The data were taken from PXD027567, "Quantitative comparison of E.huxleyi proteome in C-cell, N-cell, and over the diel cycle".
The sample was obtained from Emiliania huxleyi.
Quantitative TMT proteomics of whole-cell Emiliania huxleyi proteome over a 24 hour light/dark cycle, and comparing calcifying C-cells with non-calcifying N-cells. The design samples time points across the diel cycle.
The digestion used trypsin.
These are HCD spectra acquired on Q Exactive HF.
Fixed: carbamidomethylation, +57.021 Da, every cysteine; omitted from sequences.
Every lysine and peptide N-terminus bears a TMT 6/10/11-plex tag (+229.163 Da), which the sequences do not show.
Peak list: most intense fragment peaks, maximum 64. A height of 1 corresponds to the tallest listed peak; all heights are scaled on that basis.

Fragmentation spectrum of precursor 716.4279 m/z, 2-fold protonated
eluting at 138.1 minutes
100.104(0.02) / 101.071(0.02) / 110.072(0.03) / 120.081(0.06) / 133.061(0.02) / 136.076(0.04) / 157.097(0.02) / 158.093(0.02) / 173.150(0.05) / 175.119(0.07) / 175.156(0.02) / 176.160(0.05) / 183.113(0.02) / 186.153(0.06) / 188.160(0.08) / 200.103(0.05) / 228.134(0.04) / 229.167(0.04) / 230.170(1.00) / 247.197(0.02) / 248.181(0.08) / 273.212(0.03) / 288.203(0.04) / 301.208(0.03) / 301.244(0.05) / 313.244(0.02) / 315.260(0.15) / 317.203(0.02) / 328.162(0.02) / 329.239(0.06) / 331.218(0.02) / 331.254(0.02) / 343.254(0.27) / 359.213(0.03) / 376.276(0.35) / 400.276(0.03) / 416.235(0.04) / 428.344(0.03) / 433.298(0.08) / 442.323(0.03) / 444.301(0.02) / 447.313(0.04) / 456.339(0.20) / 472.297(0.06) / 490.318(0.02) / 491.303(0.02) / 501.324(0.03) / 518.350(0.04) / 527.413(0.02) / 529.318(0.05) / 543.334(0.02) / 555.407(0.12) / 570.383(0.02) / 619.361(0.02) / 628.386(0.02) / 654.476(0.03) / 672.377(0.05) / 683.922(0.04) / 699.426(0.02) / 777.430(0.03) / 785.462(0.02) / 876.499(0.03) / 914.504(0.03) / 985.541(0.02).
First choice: LEAELEAAK
Assignment confidence: high
Mods: only the fixed ones; Monoisotopic mass: 1430.8386 Da; Intensity explained: 52%; Bond coverage: 8 of 8; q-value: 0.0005; Precursor neutral mass: 1430.841 Da; Order not shown by the fragments: none
Interpreted peaks: {"whole tag": 230.17, "a1": 315.26, "b1": 343.25, "y1": 376.28, "a2": 444.30, "y2": 447.31, "b2": 472.30, "y3-NH3": 501.32, "y3": 518.35, "b3": 543.33, "b4": 672.38, "b5": 785.46, "b6": 914.50, "b7": 985.54}